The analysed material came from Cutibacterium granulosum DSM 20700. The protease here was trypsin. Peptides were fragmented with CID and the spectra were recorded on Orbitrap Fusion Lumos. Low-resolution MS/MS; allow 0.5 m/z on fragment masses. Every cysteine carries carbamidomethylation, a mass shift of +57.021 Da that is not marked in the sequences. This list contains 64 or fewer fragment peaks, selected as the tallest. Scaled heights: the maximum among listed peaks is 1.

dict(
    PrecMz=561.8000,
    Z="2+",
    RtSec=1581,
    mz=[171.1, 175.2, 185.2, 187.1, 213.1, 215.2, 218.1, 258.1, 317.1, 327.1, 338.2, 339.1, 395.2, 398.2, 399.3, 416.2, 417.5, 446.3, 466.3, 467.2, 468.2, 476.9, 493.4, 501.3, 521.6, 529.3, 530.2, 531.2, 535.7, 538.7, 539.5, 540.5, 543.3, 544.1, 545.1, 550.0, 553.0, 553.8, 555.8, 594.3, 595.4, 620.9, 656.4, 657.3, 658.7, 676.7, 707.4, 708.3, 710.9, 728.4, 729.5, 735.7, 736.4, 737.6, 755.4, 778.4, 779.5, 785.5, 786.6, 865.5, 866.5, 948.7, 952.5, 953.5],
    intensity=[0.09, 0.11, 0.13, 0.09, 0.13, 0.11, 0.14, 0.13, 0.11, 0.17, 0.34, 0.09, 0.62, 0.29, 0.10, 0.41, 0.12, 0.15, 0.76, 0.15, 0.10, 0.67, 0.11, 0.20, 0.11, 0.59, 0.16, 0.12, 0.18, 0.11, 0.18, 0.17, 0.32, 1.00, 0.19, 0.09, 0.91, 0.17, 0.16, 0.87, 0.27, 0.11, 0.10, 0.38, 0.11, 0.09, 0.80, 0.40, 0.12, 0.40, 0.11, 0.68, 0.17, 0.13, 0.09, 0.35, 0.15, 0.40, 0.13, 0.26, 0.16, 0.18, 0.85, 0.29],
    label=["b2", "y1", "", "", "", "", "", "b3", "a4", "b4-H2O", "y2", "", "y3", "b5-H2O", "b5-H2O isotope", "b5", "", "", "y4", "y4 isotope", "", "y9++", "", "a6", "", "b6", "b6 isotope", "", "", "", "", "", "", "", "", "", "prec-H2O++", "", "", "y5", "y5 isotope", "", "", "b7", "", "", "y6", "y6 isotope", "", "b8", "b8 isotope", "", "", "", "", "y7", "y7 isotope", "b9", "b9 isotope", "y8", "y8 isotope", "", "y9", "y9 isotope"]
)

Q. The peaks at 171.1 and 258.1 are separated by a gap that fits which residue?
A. Between the peaks lies a gap of 87.0, matching serine (S), for which the residue mass is 87.0.

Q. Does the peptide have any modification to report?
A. No, nothing to report.

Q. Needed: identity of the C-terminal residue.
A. Arginine (R).

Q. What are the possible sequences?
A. AVSSALQAGYR - 0.99

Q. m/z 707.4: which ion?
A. m/z 707.4 is labelled y6, which refers to the last 6 residues (LQAGYR), charge 1+.

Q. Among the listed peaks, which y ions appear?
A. y1, y2, y3, y4, y5, y6, y7, y8 and y9.